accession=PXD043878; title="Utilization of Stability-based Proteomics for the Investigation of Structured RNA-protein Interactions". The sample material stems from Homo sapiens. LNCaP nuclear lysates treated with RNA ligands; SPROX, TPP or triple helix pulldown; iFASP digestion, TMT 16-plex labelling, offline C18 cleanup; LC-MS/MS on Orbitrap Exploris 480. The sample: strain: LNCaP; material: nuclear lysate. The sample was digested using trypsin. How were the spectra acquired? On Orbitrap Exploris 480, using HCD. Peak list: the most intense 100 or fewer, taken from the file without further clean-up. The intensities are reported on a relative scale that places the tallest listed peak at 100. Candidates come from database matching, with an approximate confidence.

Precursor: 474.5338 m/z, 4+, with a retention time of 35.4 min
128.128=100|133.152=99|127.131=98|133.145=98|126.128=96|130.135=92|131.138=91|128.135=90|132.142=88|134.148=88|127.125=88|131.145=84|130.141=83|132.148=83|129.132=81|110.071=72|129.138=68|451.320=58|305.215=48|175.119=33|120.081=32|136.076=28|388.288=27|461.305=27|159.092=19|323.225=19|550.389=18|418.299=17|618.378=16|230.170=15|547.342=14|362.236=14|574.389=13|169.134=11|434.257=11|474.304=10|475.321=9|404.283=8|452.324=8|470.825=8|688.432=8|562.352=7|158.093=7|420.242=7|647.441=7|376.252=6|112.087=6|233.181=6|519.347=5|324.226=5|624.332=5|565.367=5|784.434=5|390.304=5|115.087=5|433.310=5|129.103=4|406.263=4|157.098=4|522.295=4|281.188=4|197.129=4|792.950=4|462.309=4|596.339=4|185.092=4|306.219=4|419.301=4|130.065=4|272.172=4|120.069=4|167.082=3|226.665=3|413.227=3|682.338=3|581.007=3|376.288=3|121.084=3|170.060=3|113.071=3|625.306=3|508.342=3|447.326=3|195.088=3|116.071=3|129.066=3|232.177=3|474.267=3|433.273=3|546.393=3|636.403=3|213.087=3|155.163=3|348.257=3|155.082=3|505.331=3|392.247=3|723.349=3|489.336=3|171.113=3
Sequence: (tmtpro)-K(tmtpro)DEIEREVLR - 90%
Calculated monoisotopic mass: 1894.1133 Da
Share of listed intensity explained: 70%
Bonds covered: 2 of 9
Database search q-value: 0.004
Protein: Arginine and glutamate-rich protein 1 (ARGLU1, Q9NWB6)
Protein positions: 150-159
Observed mass: 1894.106 Da
Labelled peaks: 112.087 -> imm R-NH3 | 126.128 -> reporter | 127.125 -> reporter | 127.131 -> reporter | 128.128 -> reporter | 128.135 -> reporter | 129.132 -> reporter | 129.138 -> reporter | 130.135 -> reporter | 130.141 -> reporter | 131.138 -> reporter | 131.145 -> reporter | 132.142 -> reporter | 132.148 -> reporter | 133.145 -> reporter | 133.152 -> reporter | 134.148 -> reporter | 158.093 -> y1-NH3 | 175.119 -> y1 | 305.215 -> intact tag | 306.219 -> intact tag 13C | 522.295 -> y8^2 | 784.434 -> y6-NH3